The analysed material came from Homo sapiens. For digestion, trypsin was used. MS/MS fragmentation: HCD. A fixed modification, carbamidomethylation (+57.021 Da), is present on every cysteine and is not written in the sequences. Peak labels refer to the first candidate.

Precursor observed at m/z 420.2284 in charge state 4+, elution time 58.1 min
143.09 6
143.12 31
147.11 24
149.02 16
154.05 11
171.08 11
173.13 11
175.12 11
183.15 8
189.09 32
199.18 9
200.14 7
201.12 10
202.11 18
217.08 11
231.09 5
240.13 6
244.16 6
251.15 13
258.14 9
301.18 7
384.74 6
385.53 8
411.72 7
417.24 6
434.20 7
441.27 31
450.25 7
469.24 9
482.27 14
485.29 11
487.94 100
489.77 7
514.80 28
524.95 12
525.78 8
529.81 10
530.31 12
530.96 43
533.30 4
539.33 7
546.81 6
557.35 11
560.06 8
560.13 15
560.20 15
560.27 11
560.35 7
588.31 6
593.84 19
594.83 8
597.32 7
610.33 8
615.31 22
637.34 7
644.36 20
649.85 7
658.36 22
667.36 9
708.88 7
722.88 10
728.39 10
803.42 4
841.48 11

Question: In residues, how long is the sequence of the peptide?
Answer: It has 14 residues.

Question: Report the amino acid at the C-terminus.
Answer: K, that is, lysine.

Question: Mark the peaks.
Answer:
m/z 147.11: y1 +K
m/z 411.72: y6++
m/z 469.24: y7++ +D
m/z 525.78: y8++ +I
m/z 450.25: y11+++ +RAA
m/z 487.94: y12+++ +L
m/z 530.96: y13+++ +E
m/z 217.08: b2 +SE
m/z 588.31: b10++
m/z 258.14: y2-H2O
m/z 610.33: b6-H2O
m/z 189.09: a2

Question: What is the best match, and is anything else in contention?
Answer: SELRAAIDRYVQEK - 0.99

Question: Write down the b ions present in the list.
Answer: b2 and b10.

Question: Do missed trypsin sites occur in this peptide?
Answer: Missed cleavage count: 2; located after R4 and R9.

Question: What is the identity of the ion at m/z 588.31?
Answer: m/z 588.31 corresponds to b10++, i.e. the first 10 residues (SELRAAIDRY), charge 2+.

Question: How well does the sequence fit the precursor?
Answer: The m/z calculates to 420.2284, so the error is -0.1 ppm.